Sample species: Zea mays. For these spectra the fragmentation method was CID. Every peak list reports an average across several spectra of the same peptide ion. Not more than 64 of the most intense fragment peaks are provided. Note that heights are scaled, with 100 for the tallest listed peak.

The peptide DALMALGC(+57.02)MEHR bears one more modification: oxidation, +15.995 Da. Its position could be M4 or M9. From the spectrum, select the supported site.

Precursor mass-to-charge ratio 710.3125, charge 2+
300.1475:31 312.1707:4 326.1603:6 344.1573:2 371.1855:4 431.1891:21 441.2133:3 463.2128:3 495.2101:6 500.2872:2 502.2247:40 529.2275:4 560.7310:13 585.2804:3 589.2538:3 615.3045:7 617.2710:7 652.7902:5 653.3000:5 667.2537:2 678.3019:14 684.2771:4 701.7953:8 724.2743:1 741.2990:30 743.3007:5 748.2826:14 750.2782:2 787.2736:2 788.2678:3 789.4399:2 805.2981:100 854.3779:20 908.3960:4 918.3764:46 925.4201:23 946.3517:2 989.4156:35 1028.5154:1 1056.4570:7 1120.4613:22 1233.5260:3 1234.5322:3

The peptide is DALMALGC(+57.02)M(+15.99)EHR; the site is M9. Checked against b5 at 502.2247, y6 at 805.2981 and y7 at 918.3764: M9 fits, no fit for M4.

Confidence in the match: confident
Interpreted peaks: 300.1475: b3, 312.1707: y2, 431.1891: b4, 441.2133: y3, 463.2128: y8-CH4SO++, 495.2101: y8++, 502.2247: b5, 560.7310: y9++, 585.2804: y10-CH4SO++, 615.3045: b6, 617.2710: y10++, 652.7902: y11++, 653.3000: y11++ isotope, 678.3019: parent-CH4SO++, 684.2771: y5-CH4SO, 701.7953: parent-NH3++, 741.2990: y6-CH4SO, 748.2826: y5, 787.2736: y6-H2O, 788.2678: y6-NH3, 805.2981: y6, 854.3779: y7-CH4SO, 918.3764: y7, 925.4201: y8-CH4SO, 989.4156: y8, 1056.4570: y9-CH4SO, 1120.4613: y9, 1233.5260: y10, 1234.5322: y10 isotope